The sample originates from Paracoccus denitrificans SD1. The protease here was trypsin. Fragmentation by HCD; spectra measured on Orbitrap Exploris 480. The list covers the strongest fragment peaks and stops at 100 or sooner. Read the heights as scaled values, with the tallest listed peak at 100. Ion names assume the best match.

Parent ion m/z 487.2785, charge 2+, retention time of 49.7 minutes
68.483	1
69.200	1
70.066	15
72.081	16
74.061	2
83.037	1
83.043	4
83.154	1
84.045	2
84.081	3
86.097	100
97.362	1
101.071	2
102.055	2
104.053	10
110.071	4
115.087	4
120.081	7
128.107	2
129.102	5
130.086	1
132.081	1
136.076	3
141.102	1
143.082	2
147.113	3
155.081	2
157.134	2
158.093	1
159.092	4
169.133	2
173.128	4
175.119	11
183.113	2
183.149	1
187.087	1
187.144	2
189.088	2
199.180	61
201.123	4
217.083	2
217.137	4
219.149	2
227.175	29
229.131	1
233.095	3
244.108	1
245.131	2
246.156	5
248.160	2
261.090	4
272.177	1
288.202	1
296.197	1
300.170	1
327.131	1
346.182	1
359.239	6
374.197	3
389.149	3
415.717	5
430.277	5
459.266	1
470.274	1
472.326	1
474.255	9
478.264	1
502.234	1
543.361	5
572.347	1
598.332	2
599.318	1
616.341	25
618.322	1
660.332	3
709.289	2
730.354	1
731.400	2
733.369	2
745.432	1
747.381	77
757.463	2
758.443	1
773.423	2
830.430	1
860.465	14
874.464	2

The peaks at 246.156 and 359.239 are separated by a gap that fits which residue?
The observed gap, 113.083, agrees with the residue mass of leucine or isoleucine (L/I), 113.084.

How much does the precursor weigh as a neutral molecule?
The expression (m/z − 1.00728) × 2 evaluates to 972.542 Da.

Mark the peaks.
{"y1 +R": 175.119, "y2 +A": 246.156, "y3 +L": 359.239, "y5 +EQ": 616.341, "y6 +M": 747.381, "y6^2": 374.197, "y7 +L": 860.465, "b2 +LL": 227.175, "y1-17": 158.093, "y2-17": 229.131, "y4-17": 470.274, "y5-18": 598.332, "y5-17": 599.318, "y6-17": 730.354, "a2": 199.180, "internal LM-28": 217.137, "internal ME-28": 233.095, "internal LM": 245.131, "internal ME": 261.090, "internal MEQ": 389.149, "internal LMEQ": 502.234, "imm. E-18": 84.045, "imm. L/I": 86.097, "imm. Q": 101.071, "imm. E": 102.055, "imm. M": 104.053}

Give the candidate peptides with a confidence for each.
LLMEQLAR
How sure: near certain, 99%
Likely interfering peptide: VTLWPETK [z=2] - y1 147.113, b2 201.123, y2 248.160, y4 474.255, y5 660.332, y6 773.423, y7 874.464